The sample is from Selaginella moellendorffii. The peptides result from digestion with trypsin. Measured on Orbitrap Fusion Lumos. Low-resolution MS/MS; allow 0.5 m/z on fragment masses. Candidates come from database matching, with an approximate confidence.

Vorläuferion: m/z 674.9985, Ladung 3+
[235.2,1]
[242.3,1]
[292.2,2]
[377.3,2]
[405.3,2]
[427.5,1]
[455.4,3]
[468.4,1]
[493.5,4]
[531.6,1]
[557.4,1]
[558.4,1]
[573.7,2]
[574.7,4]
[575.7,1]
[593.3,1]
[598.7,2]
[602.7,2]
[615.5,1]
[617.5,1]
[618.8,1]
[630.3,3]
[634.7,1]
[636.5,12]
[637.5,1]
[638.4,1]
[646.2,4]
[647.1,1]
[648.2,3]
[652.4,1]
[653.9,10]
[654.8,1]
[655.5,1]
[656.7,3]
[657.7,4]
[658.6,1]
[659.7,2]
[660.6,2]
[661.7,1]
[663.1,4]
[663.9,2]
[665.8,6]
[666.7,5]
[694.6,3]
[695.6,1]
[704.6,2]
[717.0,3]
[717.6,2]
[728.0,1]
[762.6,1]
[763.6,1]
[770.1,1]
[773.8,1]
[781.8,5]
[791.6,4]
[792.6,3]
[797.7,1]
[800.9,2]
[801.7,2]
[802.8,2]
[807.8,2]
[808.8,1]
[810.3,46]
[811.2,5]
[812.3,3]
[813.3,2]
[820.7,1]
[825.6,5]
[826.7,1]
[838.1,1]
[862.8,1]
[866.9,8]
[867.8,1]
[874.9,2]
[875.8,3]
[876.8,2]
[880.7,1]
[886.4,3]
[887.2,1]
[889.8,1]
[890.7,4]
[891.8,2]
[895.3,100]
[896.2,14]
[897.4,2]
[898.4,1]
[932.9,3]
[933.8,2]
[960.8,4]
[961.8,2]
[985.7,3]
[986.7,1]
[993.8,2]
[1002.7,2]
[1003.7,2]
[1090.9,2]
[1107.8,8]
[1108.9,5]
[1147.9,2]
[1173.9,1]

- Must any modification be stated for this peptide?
  Yes, as follows: oxidation on M2.

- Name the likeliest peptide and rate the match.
  SM[Oxidation]GLGENDLSIVSFHSVSK
Assignment confidence: secure, 99%

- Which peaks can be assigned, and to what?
  y13++ 717.0, y15++ 810.3, y17++ or b17++ 895.3

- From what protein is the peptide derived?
  alanine transaminase (SELMODRAFT_91640, D8REX7), residues 302 to 320; it is shared, with other genes numbering 1.

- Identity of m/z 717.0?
  m/z 717.0 is y13++: the last 13 residues (NDLSIVSFHSVSK), charge 2+.

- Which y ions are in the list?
  y13 and y15.